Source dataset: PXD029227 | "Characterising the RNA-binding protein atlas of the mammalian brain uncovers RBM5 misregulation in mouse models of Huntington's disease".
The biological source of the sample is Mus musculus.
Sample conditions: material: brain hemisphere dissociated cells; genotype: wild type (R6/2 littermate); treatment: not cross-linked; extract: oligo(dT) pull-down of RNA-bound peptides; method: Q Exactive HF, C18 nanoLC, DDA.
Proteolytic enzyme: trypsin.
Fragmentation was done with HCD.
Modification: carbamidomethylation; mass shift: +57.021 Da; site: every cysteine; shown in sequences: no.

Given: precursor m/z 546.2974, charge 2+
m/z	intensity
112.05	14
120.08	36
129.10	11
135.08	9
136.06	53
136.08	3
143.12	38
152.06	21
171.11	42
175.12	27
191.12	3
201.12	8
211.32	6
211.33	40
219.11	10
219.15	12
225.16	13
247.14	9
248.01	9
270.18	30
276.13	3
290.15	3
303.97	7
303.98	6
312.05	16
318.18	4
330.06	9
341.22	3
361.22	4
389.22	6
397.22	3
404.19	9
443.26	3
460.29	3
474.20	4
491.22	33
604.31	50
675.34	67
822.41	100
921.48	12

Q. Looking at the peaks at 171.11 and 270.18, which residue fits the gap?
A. Here the gap is 99.07, a match for valine (V) with its residue mass of 99.07.

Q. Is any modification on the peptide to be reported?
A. None to report.

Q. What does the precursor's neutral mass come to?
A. A neutral mass of 1090.580 Da follows from (m/z − 1.00728) × 2.

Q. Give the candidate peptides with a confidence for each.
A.
1. GLVFAISNDR, very high, 99%

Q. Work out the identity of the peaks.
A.
175.12 → y1+
290.15 → y2+
404.19 → y3+
491.22 → y4+
604.31 → y5+
675.34 → y6+
822.41 → y7+
921.48 → y8+
171.11 → b2+
270.18 → b3+
474.20 → y4-NH3+
143.12 → a2+
191.12 → internal FA-CO
201.12 → internal IS
219.11 → internal FA
219.15 → internal VF-CO
247.14 → internal VF
318.18 → internal VFA
120.08 → F immonium

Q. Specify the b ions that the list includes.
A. b2 and b3.

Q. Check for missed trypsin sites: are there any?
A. Count: 0.

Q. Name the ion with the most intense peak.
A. m/z 822.41 is identified as y7+, representing the last 7 residues (FAISNDR), charge 1+.